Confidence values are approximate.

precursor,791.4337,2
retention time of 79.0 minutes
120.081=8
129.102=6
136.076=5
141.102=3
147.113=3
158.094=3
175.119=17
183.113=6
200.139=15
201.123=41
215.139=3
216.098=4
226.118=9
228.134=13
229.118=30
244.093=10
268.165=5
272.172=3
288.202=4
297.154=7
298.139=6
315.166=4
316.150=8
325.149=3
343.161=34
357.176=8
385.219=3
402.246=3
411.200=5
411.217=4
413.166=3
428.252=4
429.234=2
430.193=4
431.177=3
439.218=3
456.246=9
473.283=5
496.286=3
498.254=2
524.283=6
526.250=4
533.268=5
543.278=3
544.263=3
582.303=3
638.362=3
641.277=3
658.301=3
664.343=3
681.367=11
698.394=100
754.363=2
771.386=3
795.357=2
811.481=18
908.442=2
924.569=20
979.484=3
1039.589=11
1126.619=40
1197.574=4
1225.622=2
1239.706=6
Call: DLNISDLIPQANIR
Match confidence: very strong, 99%
Modified residues: none | Calculated mass: 1580.8522 Da | Precursor mass error: +0.4 ppm | Explained intensity: 81% | Backbone bonds with an ion: 11 of 13 | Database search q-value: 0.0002 | Protein: Uncharacterized protein (TDE_0314, Q73QX9) | Protein positions: 161-174 | Protein's organism: Treponema denticola | Precursor neutral mass: 1580.853 Da
Identified fragments: {"y(1)-NH3": 158.094, "y(1)": 175.119, "internal-LN-CO": 200.139, "a(2)": 201.123, "internal-PQ": 226.118, "internal-LN": 228.134, "b(2)": 229.118, "y(2)": 288.202, "internal-PQA": 297.154, "internal-ISD-H2O": 298.139, "a(3)": 315.166, "internal-ISD": 316.150, "b(3)-H2O": 325.149, "b(3)": 343.161, "y(3)-NH3": 385.219, "y(3)": 402.246, "internal-PQAN": 411.200, "a(4)": 428.252, "internal-ISDL": 429.234, "internal-NISD": 430.193, "b(4)-NH3": 439.218, "b(4)": 456.246, "y(4)": 473.283, "internal-PQANI": 524.283, "b(5)-NH3": 526.250, "b(5)": 543.278, "b(6)-NH3": 641.277, "b(6)": 658.301, "y(6)-NH3": 681.367, "y(6)": 698.394, "b(7)-NH3": 754.363, "b(7)": 771.386, "y(7)": 811.481, "y(8)": 924.569, "y(9)": 1039.589, "y(10)": 1126.619, "y(11)": 1239.706}

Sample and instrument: Taxon: Treponema denticola ATCC 35405. Recorded for this sample: strain: ATCC 35405. Proteolysis: trypsin. Acquisition instrument: Q Exactive.